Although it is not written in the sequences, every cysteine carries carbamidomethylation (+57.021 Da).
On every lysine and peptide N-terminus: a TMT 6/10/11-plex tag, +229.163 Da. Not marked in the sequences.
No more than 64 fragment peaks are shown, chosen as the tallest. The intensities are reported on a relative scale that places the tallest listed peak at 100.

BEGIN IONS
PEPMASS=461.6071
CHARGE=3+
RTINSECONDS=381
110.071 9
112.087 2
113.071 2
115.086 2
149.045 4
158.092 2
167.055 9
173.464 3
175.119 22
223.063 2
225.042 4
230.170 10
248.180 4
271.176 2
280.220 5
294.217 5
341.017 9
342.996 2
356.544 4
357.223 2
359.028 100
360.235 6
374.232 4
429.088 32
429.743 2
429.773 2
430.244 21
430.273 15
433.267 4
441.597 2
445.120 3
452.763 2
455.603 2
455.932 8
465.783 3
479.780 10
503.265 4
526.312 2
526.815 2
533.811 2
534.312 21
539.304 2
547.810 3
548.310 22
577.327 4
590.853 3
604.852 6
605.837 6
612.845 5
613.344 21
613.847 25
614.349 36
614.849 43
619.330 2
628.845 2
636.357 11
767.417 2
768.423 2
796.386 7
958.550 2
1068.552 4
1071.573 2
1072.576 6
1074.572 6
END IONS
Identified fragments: {"175.119": "y1", "539.304": "y5", "636.357": "y6", "796.386": "y7", "294.217": "b1 2+", "374.232": "b2 2+", "958.550": "b5", "479.780": "b5 2+", "548.310": "b6 2+", "604.852": "b7 2+", "158.092": "y1-NH3", "271.176": "y2-NH3", "619.330": "y6-NH3", "455.603": "precursor-H2O 3+", "455.932": "precursor-NH3 3+", "110.071": "Imm-H", "112.087": "Imm-R-NH3", "230.170": "whole tag"}
Putative IDs:
1) KCPGGHLR [0.99]
Modifications: only the fixed ones | Precursor error: -1.7 ppm | Bond coverage: 6 of 7 | Order not fixed by the main ion series: none

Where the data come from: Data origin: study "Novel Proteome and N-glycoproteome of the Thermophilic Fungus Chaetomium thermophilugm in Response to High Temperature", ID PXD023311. The sample material stems from Thermochaetoides thermophila. Sample details: strain: CGMCC 3.17990; material: mycelium; medium: CCM medium; time: 3 days growth; temperature: 30, 50 and 55 °C mixed in one TMT set; fraction: 13. Proteolysis was carried out with trypsin. Spectra were recorded on Q Exactive Plus using HCD fragmentation.